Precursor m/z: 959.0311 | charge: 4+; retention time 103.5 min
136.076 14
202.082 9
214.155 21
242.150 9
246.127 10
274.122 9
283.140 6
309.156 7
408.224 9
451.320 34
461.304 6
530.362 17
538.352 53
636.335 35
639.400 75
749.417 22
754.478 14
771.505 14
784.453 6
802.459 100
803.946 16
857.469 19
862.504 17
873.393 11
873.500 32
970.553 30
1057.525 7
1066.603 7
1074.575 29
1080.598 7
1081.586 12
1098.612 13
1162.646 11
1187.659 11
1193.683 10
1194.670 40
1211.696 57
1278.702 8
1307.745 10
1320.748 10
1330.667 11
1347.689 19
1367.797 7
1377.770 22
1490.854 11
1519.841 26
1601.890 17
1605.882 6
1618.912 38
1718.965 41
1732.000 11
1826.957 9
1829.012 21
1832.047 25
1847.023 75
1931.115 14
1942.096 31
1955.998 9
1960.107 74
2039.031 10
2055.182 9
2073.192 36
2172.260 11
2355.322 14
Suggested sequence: QIPK(+304.21)PDDLPPNVLDLIVNSIC(+57.02)INSAYTSK(+304.21) (confidence 0.99)
Molecular formula: C159[13C]14H284N38[15N]4O52S
Explained intensity: 79%
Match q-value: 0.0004
Neutral mass: 3832.095 Da
Order not shown by the fragments: Q1-I2, P3-K4, P5-D7, P9-N11, N18-I20, N23-S24
Marked peaks: y4 802.459 | b14 1847.023 | y3 639.400 | b15 1960.107 | b8 1211.696 | y2 538.352 | b8-NH3 1194.670 | b12 1618.912 | b16 2073.192 | internal-PPNVLD 636.335 | y1 451.320 | y5 873.500 | b15-H2O 1942.096 | internal-PK(+304.21)PDDL 970.553 | y7 1074.575 | b11 1519.841 | a2 214.155 | b14-H2O 1829.012 | internal-PK(+304.21)PDD 857.469 | y9 1347.689 | internal-PK(+304.21) 530.362 | b12-NH3 1601.890 | b19-H2O 2355.322 | b4-NH3 754.478 | imm. Y 136.076 | b4 771.505 | b7 1098.612 | b7-NH3 1081.586 | b17 2172.260 | y9-NH3 1330.667 | b13 1732.000 | y8 1187.659 | internal-IC(+57.02)-CO 246.127 | b8-H2O 1193.683 | b16-H2O 2055.182 | internal-IC(+57.02) 274.122 | b2 242.150 | internal-NS 202.082 | internal-PPNV 408.224 | internal-PPN 309.156 | b7-H2O 1080.598 | y4-H2O 784.453

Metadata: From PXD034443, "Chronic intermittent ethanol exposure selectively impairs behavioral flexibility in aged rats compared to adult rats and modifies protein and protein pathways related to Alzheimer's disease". The sample analysed here came from Rattus norvegicus. Sample conditions: material: hippocampus; time: young adult (8 weeks old at start); tmt mix: ethanol gavage and water gavage rats; fraction: 17. The sample was digested using trypsin. Spectra from Q Exactive HF.